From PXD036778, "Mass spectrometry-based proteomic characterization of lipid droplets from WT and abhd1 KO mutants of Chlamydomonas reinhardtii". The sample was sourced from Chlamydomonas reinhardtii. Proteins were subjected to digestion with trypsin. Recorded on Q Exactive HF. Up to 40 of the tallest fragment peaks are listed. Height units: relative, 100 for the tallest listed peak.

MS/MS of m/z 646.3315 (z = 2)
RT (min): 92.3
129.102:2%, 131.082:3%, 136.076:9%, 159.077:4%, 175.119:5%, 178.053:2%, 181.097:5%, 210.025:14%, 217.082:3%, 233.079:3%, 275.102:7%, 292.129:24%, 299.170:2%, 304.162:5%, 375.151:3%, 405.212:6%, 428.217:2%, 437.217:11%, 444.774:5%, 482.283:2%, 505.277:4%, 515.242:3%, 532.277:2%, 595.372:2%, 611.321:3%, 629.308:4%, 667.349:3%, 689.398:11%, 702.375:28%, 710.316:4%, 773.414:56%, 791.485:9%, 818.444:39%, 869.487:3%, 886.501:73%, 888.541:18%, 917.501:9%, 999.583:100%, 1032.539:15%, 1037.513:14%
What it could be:
1) SATDVEALNMLK (firm)
Precursor error: -0.4 ppm
Protein match: NADH dehydrogenase subunit 4L (CHLRE_09g402552v5, Q84K56)
Location: 216-227
Species: Chlamydomonas reinhardtii
Measured neutral mass: 1290.648 Da
Residues the ladder does not order: S1-A2, A7-L8, N9-K12
Peak labels:
- y1-H2O+, 129.10
- a2+, 131.08
- b2+, 159.08
- b4+, 375.15
- y4+, 505.28
- y6+, 689.40
- y7+, 818.44
- y8+, 917.50
- y9+, 1032.54